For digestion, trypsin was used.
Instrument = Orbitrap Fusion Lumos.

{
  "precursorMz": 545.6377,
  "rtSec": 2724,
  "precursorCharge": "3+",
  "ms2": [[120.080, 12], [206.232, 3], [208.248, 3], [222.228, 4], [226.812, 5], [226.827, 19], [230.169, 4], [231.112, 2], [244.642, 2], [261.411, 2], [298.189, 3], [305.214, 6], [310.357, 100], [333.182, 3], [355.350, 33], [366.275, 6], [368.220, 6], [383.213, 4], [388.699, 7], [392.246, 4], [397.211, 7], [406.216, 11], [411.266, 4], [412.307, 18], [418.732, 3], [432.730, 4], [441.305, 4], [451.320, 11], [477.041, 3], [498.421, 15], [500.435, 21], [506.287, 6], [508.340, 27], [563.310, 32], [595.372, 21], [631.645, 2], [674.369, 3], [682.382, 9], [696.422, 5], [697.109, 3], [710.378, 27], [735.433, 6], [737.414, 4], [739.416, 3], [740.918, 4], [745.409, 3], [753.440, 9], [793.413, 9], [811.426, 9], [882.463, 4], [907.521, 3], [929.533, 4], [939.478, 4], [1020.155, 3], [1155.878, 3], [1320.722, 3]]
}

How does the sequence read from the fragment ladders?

The precursor at m/z 545.6377 with charge 3+ has a neutral mass of 1633.891 Da.

y series, read from the C-terminus, beginning at water plus a proton (19.018):
y1 451.320: +432.302 = K(+304.21)
y2 508.340: +57.020 = G
y3 595.372: +87.032 = S
y4 696.422: +101.050 = T
y5 753.440: +57.018 = G
Delta (MH+ - last y): 881.46 = residues not identified by this step

b ladder, read from the N-terminal end, beginning with a proton (1.007):
b1 392.246: +391.239 = S with the terminal +304.21
b2 506.287: +114.041 = N
b3 563.310: +57.023 = G
b4 710.378: +147.068 = F
b5 811.426: +101.048 = T
b6 882.463: +71.037 = A
b7 939.478: +57.015 = G

The matching peptide is [TMTpro]-SNGFTAGTSGK[TMTpro]; 1633.892 Da is its calculated mass.

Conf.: 0.99
Fragment matches: 120.08 imm(F), 298.19 y3^2+, 305.21 whole tag, 368.22 y5-H2O^2+, 392.25 b1, 451.32 y1, 506.29 b2, 508.34 y2, 563.31 b3, 595.37 y3, 682.38 a4, 696.42 y4, 710.38 b4, 735.43 y5-H2O, 753.44 y5, 793.41 b5-H2O, 811.43 b5, 882.46 b6, 907.52 y7-H2O, 939.48 b7